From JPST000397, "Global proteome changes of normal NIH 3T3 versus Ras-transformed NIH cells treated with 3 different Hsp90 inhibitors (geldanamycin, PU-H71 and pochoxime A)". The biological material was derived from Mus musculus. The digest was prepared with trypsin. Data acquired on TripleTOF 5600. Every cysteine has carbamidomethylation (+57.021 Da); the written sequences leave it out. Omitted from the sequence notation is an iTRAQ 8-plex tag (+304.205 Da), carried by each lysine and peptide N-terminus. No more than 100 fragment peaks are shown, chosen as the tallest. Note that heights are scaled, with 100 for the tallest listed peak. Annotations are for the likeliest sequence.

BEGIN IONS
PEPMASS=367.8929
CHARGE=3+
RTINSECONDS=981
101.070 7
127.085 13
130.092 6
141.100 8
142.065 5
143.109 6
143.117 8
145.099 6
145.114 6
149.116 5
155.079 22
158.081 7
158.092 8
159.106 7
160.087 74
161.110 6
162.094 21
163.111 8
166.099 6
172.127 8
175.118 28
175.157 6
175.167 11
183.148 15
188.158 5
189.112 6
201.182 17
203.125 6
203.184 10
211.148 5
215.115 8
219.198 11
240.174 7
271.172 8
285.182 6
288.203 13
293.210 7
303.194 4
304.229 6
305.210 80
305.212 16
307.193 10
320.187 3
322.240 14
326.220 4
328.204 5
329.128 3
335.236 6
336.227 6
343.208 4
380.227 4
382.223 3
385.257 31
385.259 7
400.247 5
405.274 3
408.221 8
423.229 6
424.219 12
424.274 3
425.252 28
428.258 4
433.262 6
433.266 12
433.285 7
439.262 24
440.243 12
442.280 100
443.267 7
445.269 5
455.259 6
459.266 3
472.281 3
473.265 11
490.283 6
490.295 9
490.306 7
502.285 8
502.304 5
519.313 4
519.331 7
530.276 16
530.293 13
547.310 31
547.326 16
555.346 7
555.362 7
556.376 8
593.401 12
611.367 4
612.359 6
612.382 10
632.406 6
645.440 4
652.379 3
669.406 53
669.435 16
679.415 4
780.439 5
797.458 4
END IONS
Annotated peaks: 175.118 y1 | 288.203 y2 | 385.257 y3 | 442.280 y4 | 555.362 y5 | 612.382 y6 | 669.406 y7 | 433.266 b1 | 490.295 b2 | 547.310 b3 | 158.092 y1-NH3 | 271.172 y2-NH3 | 425.252 y4-NH3 | 652.379 y7-NH3 | 472.281 b2-H2O | 473.265 b2-NH3 | 530.293 b3-NH3 | 797.458 b6-NH3 | 405.274 a1 | 519.313 a3 | 101.070 Imm-Q | 305.212 whole tag
Best hit: QGGLGPIR, probability 0.99
Formula: C41[13C]7H84N15[15N]O13
Precursor error: -3.6 ppm
Matched intensity: 35%
Bond coverage: 7 of 7
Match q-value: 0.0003
Protein's organism: Mus musculus
Measured neutral mass: 1100.657 Da